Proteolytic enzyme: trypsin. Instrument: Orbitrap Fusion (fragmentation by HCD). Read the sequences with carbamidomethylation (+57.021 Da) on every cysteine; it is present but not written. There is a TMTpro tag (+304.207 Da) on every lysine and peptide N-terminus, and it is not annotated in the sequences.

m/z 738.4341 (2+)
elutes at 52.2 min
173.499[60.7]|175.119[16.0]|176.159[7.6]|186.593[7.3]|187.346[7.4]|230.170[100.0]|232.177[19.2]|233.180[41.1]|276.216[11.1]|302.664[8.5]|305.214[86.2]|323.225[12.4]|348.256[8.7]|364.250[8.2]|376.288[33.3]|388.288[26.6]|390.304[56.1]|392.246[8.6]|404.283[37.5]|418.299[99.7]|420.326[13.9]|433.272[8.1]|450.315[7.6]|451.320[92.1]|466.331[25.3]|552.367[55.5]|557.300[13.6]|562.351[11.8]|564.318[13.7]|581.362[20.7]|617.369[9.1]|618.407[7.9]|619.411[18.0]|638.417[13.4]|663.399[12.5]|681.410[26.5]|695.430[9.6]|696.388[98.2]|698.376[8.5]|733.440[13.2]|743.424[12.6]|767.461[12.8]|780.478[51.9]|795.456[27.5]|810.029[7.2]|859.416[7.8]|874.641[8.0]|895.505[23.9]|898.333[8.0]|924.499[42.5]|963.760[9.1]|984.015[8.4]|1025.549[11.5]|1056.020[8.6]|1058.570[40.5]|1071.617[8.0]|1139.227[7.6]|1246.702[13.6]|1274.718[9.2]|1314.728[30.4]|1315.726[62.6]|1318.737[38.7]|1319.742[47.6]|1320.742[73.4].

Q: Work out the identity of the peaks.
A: intact tag 305.214, a1 390.304, b1 418.299, y1 451.320, y2 552.367, b2 581.362, y3-H2O 663.399, y3 681.410, b3 696.388, a4 767.461, y4 780.478, b4 795.456, y5 895.505, b5 924.499, b6 1025.549, y6 1058.570

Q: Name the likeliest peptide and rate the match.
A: LYDVETK
Certainty: 99%

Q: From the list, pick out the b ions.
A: b1, b2, b3, b4, b5 and b6.

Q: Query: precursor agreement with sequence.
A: Calc. m/z 738.4337, error +0.5 ppm.

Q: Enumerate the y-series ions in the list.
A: y1, y2, y3, y4, y5 and y6.

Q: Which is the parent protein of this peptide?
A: SCY1-like protein 2 (Scyl2, A0A0G2JVC2), residues 149 to 155; number of other genes with the same peptide: 1.